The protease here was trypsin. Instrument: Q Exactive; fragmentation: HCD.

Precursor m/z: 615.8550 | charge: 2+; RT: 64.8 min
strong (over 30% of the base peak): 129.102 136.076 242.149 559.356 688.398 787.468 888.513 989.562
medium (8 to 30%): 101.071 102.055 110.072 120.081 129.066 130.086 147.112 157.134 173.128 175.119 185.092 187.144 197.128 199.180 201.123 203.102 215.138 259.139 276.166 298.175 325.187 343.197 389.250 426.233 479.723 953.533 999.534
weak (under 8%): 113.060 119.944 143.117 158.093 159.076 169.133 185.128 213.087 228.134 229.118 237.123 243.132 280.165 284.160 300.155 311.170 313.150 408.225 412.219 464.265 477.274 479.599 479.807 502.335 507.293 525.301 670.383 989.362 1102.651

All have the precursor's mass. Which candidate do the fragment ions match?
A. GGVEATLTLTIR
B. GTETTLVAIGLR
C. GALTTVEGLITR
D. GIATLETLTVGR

Final answer: C, GALTTVEGLITR. Matches among the b and y ions: 3 for A, 2 for B, 13 for C and 5 for D.

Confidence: 99%
Assigned peaks:
* 175.119 = y1
* 276.166 = y2
* 389.250 = y3
* 502.335 = y4
* 559.356 = y5
* 688.398 = y6
* 787.468 = y7
* 888.513 = y8
* 989.562 = y9
* 1102.651 = y10
* 129.066 = b2
* 242.149 = b3
* 343.197 = b4
* 158.093 = y1-NH3
* 259.139 = y2-NH3
* 670.383 = y6-H2O
* 325.187 = b4-H2O
* 426.233 = b5-H2O
* 525.301 = b6-H2O
* 101.071 = a2
* 157.134 = int AL-CO
* 173.128 = int TV-CO
* 185.092 = int TT-H2O
* 185.128 = int AL
* 187.144 = int LT-CO
* 197.128 = int LT-H2O
* 201.123 = int TV
* 203.102 = int TT
* 215.138 = int LT
* 229.118 = int VE
* 300.155 = int EGL
* 102.055 = E immonium